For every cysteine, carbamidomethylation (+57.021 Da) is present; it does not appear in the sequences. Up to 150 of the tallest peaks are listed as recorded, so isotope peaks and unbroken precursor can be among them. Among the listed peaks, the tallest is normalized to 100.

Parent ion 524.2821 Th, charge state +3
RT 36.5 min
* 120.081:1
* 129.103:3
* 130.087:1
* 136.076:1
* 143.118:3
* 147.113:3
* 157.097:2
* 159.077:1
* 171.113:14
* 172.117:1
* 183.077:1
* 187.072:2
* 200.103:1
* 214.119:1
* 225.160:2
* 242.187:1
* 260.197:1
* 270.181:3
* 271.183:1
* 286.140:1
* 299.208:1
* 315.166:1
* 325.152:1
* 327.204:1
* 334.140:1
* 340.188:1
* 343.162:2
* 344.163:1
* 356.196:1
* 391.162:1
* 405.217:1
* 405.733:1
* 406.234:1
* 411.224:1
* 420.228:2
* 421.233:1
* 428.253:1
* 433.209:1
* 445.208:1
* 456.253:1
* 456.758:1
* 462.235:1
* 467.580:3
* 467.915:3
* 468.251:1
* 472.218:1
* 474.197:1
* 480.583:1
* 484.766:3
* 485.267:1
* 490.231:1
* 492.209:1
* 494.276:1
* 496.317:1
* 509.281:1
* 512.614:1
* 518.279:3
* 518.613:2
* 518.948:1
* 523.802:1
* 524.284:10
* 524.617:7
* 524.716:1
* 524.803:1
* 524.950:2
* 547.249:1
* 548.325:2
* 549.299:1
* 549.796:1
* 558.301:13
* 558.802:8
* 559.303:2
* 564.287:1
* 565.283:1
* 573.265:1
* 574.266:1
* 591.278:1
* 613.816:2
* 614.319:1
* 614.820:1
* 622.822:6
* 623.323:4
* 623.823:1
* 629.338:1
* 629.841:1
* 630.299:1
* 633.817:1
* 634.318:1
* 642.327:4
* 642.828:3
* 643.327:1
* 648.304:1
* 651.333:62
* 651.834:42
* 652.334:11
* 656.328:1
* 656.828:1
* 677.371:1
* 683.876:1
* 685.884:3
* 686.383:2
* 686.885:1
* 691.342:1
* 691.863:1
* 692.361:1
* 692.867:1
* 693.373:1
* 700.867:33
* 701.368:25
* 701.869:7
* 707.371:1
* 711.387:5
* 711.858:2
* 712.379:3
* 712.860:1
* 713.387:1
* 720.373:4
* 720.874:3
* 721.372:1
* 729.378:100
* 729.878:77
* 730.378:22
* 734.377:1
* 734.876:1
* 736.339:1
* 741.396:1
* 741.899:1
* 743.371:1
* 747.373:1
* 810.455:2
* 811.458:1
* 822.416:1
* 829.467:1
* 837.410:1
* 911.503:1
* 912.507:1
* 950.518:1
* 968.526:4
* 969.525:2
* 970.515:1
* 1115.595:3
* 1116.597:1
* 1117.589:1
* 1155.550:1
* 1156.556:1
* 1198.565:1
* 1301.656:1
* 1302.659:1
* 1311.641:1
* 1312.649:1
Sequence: IGVGEFGTVYKCIK [confident, 99%]
Mods: only the fixed ones
Elemental formula: C72H115N17O20S
Bonds covered: 13 of 13
Observed mass: 1569.824 Da
Peaks accounted for: [(147.113, "y1 +K"), (260.197, "y2 +I"), (420.228, "y3 +C"), (548.325, "y4 +K"), (711.387, "y5 +Y"), (356.196, "y5(2+)"), (810.455, "y6 +V"), (405.733, "y6(2+)"), (911.503, "y7 +T"), (968.526, "y8 +G"), (484.766, "y8(2+)"), (1115.595, "y9 +F"), (558.301, "y9(2+)"), (622.822, "y10(2+) +E"), (1301.656, "y11 +G"), (651.333, "y11(2+)"), (700.867, "y12(2+) +V"), (467.580, "y12(3+)"), (729.378, "y13(2+) +G"), (171.113, "b2 +IG"), (270.181, "b3 +V"), (327.204, "b4 +G"), (1311.641, "b12"), (656.328, "b12(2+)"), (129.103, "y1-H2O"), (130.087, "y1-NH3"), (950.518, "y8-H2O"), (549.299, "y9-H2O(2+)"), (613.816, "y10-H2O(2+)"), (691.863, "y12-H2O(2+)"), (720.373, "y13-H2O(2+)"), (642.327, "b7-H2O"), (743.371, "b8-H2O"), (143.118, "a2"), (242.187, "a3"), (299.208, "a4"), (518.279, "precursor-H2O(3+)"), (524.284, "precursor(3+)"), (157.097, "internal GV"), (159.077, "internal GT"), (187.072, "internal GE"), (214.119, "internal GVG"), (286.140, "internal VGE"), (334.140, "internal GEF"), (343.162, "internal GVGE"), (391.162, "internal GEFG"), (405.217, "internal FGTV"), (433.209, "internal VGEF"), (565.283, "internal YKCI"), (120.081, "F immonium"), (136.076, "Y immonium"), (172.117, "b2 iso1"), (271.183, "b3 iso1"), (344.163, "internal GVGE iso1"), (406.234, "y6(2+) iso1"), (421.233, "y3 iso1"), (467.915, "y12(3+) iso1"), (468.251, "y12(3+) iso2"), (485.267, "y8(2+) iso1"), (518.613, "precursor-H2O(3+) iso1"), (518.948, "precursor-H2O(3+) iso2"), (524.617, "precursor(3+) iso1"), (524.950, "precursor(3+) iso2"), (549.796, "y9-H2O(2+) iso1"), (558.802, "y9(2+) iso1"), (559.303, "y9(2+) iso2"), (614.319, "y10-H2O(2+) iso1"), (614.820, "y10-H2O(2+) iso2"), (623.323, "y10(2+) iso1"), (623.823, "y10(2+) iso2"), (643.327, "b7-H2O iso1"), (651.834, "y11(2+) iso1"), (652.334, "y11(2+) iso2"), (656.828, "b12(2+) iso1"), (692.361, "y12-H2O(2+) iso1"), (692.867, "y12-H2O(2+) iso2"), (693.373, "y12-H2O(2+) iso3"), (701.368, "y12(2+) iso1"), (701.869, "y12(2+) iso2"), (720.874, "y13-H2O(2+) iso1"), (721.372, "y13-H2O(2+) iso2"), (729.878, "y13(2+) iso1"), (730.378, "y13(2+) iso2"), (811.458, "y6 iso1"), (912.507, "y7 iso1"), (969.525, "y8 iso1"), (1116.597, "y9 iso1"), (1302.659, "y11 iso1"), (1312.649, "b12 iso1")]

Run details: For these spectra the fragmentation method was HCD. No biological sample was used; the peptides were synthesised.